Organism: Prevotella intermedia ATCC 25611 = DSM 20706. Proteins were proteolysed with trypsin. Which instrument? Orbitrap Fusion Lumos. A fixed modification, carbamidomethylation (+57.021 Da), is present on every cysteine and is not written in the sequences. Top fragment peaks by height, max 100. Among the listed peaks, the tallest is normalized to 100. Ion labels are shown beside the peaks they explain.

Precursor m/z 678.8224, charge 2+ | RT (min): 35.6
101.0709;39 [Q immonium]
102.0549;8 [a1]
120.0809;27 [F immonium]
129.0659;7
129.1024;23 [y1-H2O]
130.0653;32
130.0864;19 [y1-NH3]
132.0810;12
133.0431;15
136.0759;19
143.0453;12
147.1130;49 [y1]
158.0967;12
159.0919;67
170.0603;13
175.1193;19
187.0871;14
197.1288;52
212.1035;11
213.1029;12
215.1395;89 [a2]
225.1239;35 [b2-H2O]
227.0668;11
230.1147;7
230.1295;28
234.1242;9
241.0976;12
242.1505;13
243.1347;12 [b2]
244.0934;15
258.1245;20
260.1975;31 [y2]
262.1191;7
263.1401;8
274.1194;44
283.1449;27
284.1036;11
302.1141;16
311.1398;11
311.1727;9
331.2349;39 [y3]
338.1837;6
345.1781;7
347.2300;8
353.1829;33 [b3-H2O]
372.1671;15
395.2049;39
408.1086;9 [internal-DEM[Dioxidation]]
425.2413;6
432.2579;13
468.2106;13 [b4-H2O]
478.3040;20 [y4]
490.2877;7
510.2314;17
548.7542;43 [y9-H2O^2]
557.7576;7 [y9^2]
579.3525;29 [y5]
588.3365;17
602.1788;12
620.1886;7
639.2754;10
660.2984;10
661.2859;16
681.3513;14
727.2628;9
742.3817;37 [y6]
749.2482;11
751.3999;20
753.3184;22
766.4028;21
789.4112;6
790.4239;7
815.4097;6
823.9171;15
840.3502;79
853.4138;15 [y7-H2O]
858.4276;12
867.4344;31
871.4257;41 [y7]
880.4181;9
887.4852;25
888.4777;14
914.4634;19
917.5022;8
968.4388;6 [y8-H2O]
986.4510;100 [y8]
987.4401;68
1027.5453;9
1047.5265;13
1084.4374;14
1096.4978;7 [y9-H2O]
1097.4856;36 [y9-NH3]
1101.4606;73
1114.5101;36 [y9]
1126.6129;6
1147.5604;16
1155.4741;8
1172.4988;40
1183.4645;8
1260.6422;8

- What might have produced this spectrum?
  ELQDEM[Dioxidation]TFALK (0.90)

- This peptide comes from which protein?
  Por secretion system protein (CTM62_12825, A0A2D3LAM2), residues 446 to 456 (shared; other genes: 10).